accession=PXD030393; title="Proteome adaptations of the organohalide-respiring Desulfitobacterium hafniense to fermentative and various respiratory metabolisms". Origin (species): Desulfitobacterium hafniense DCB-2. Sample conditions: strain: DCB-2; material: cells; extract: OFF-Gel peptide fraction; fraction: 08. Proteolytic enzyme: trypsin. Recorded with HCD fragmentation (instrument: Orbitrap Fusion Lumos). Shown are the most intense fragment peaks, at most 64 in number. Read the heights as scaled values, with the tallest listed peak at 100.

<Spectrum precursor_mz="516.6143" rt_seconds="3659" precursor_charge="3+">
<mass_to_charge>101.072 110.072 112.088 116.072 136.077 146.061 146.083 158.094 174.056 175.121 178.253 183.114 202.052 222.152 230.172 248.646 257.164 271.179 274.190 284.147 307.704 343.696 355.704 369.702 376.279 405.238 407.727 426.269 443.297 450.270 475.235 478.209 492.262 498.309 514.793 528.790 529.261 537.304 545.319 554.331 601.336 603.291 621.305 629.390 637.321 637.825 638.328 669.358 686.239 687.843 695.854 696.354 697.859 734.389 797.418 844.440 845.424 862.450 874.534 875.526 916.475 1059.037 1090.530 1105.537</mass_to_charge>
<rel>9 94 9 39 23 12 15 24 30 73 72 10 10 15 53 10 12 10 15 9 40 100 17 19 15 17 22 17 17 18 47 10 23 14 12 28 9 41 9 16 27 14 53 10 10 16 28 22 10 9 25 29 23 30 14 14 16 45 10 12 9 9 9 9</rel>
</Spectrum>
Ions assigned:
343.70  b4^2
175.12  y1
230.17  whole tag
621.31  y4
475.24  y3-NH3
862.45  y6
734.39  y5
528.79  b7^2
158.09  y1-NH3
492.26  y3
669.36  b4-NH3
407.73  b5^2
426.27  b2-NH3
443.30  b2
637.83  b8^2
554.33  b3-NH3
845.42  y6-NH3
222.15  b2^2
274.19  y2
603.29  y4-H2O
797.42  b5-NH3
844.44  y6-H2O
257.16  y2-NH3
101.07  immonium Q
1105.54  y8
112.09  immonium R-NH3
Peptide matches:
- [TMT6plex]-GRQDQIEW[Dioxidation]VR (prob. 90%)
Molecular formula: C63[13C]4H107N20[15N]O21; Calculated mass: 1546.8055 Da; Precursor error: +10.1 ppm; Bonds covered: 7 of 9; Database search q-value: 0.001